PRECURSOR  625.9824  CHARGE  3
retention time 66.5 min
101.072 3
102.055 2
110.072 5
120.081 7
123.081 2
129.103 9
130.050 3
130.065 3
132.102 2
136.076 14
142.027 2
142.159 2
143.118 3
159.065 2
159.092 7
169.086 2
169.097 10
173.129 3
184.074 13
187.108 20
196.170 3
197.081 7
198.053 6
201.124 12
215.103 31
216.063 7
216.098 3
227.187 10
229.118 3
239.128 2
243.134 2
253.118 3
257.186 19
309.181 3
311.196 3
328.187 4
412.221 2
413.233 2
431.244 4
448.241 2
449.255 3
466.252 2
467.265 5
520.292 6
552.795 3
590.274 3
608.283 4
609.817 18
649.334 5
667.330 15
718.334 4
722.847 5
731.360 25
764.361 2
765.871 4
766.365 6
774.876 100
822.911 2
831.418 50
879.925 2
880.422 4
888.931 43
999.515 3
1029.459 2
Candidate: VDISQDNALRDEMRTL
Match confidence: 99%
Other possibilities: -
Mods: none
Error: +5.2 ppm
Neutral mass: 1874.925 Da
Peak labels: 132.10 [y1]; 520.29 [y4]; 649.33 [y5]; 764.36 [y6]; 552.80 [y9²⁺]; 609.82 [y10²⁺]; 667.33 [y11²⁺]; 731.36 [y12²⁺]; 774.88 [y13²⁺]; 831.42 [y14²⁺]; 888.93 [y15²⁺]; 215.10 [b2]; 328.19 [b3]; 722.85 [y12-NH3²⁺]; 765.87 [y13-H2O²⁺]; 766.37 [y13-NH3²⁺]; 822.91 [y14-NH3²⁺]; 879.93 [y15-H2O²⁺]; 880.42 [y15-NH3²⁺]; 187.11 [a2]; 173.13 [internal-IS-CO]; 201.12 [internal-IS]; 216.10 [internal-SQ]; 229.12 [internal-DI]; 101.07 [imm. Q]; 102.06 [imm. E]

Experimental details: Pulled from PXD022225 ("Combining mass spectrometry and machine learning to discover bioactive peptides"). Organism: Mus musculus. Conditions of this sample: material: brain; strain: C57BL/KS; genotype: Lepr db/+; health: lean control; time: age 15 weeks. No protease digestion was performed before the peptides were measured. MS2 fragmentation method: HCD.